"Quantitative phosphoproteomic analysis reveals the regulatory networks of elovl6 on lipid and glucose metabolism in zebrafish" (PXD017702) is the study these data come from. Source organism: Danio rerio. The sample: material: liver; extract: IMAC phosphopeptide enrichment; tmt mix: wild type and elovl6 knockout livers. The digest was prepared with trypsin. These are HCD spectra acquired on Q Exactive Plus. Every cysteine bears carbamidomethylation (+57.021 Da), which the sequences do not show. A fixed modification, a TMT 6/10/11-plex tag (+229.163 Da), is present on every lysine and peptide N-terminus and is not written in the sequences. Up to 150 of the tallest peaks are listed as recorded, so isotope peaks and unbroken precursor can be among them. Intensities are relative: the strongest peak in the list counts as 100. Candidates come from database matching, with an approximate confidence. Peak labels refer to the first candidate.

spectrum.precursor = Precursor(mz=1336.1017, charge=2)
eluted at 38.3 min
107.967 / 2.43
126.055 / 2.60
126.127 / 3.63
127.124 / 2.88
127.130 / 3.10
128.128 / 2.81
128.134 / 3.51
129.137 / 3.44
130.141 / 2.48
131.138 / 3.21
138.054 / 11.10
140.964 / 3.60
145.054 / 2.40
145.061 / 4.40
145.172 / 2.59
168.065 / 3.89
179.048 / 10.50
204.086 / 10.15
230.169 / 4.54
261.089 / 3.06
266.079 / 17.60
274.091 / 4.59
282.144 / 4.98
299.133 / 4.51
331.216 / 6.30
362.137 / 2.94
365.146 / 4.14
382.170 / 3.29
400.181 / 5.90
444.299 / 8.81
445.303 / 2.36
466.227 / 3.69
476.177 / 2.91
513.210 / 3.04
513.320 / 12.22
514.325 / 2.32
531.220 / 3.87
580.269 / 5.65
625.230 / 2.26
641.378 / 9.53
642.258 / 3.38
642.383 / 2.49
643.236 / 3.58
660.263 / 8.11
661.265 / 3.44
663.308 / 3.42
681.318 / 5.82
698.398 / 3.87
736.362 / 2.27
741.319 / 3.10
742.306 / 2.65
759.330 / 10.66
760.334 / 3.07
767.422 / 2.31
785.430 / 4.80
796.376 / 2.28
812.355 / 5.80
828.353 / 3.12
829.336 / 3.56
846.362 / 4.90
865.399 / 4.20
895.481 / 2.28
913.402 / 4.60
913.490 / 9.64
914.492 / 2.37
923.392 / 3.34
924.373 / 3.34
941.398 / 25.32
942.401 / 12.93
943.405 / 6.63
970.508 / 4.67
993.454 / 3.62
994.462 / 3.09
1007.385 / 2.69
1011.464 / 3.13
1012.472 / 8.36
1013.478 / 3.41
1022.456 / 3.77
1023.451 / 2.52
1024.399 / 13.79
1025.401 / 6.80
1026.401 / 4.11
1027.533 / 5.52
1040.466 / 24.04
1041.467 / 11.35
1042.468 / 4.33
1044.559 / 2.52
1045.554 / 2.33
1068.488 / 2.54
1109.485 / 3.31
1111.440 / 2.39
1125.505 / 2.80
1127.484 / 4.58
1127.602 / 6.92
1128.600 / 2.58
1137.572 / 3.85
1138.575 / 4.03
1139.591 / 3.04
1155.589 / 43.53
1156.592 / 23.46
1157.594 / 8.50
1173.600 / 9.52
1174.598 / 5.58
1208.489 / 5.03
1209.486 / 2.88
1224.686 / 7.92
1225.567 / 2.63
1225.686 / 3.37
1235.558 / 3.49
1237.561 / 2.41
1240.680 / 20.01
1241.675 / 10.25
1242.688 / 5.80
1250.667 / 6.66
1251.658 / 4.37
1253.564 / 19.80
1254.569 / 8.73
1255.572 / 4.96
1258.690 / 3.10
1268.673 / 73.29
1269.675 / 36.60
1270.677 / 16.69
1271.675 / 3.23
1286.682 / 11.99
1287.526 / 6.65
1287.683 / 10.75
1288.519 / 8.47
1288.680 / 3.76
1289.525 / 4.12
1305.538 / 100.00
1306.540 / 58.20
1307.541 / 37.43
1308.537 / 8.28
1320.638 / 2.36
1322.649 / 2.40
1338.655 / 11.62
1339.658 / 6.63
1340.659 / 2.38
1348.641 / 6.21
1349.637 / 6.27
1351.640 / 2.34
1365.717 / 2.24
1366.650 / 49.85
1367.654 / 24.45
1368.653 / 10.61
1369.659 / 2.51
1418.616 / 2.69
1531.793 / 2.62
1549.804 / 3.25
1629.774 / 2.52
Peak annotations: 179.048 y1 | 266.079 y2 | 365.146 y3 | 625.230 y5 | 1024.399 y9 | 1111.440 y10 | 1208.489 y11 | 1305.538 y12 | 1418.616 y13 | 331.216 b1 | 444.299 b2 | 796.376 b5 | 1011.464 b7 | 1068.488 b8 | 1125.505 b9 | 1253.564 b10 | 1366.650 b11 | 476.177 y4-H2O | 1287.526 y12-H2O | 1288.519 y12-NH3 | 513.320 b3-H3PO4 | 641.378 b4-H3PO4 | 698.398 b5-H3PO4 | 785.430 b6-H3PO4 | 865.399 b6-H2O | 913.490 b7-H3PO4 | 993.454 b7-H2O | 970.508 b8-H3PO4 | 1027.533 b9-H3PO4 | 1155.589 b10-H3PO4 | 1235.558 b10-H2O | 1268.673 b11-H3PO4 | 1348.641 b11-H2O | 1365.717 b12-H3PO4 | 1549.804 b14-H3PO4 | 1629.774 b14-H2O | 1225.567 a10 | 1338.655 a11 | 145.061 GS internal | 261.089 ME internal | 282.144 PPS internal | 299.133 PSN internal | 362.137 TME internal | 400.181 PSNT internal | 466.227 PPSPS internal | 531.220 PSNTM internal | 580.269 PPSPSN internal | 660.263 PSNTME internal | 230.169 whole tag | 126.127 reporter | 127.124 reporter | 127.130 reporter | 128.128 reporter | 128.134 reporter | 129.137 reporter | 130.141 reporter | 131.138 reporter | 445.303 b2 M+1 | 514.325 b3-H3PO4 M+1 | 642.383 b4-H3PO4 M+1 | 661.265 PSNTME internal M+1 | 914.492 b7-H3PO4 M+1 | 994.462 b7-H2O M+1 | 1025.401 y9 M+1 | 1026.401 y9 M+2 | 1156.592 b10-H3PO4 M+1 | 1157.594 b10-H3PO4 M+2 | 1209.486 y11 M+1 | 1254.569 b10 M+1 | 1255.572 b10 M+2 | 1269.675 b11-H3PO4 M+1 | 1270.677 b11-H3PO4 M+2 | 1271.675 b11-H3PO4 M+3 | 1289.525 y12-NH3 M+1 | 1306.540 y12 M+1 | 1307.541 y12 M+2 | 1308.537 y12 M+3 | 1339.658 a11 M+1 | 1340.659 a11 M+2 | 1349.637 b11-H2O M+1 | 1367.654 b11 M+1 | 1368.653 b11 M+2 | 1369.659 b11 M+3
Potential peptides:
- TLS[+79.9663]QGSQGGQLPPSPSNTMEVSC (prob. 99%)
Mods: phosphorylation on S3; Chemical formula: C103[13C]4H177N29[15N]O43PS2; Theoretical neutral mass: 2670.1869 Da; Backbone bonds with an ion: 15 of 22; From protein: Protein NDRG2 (ndrg2, Q5PR98); Residues: 346-368; Precursor neutral mass: 2670.189 Da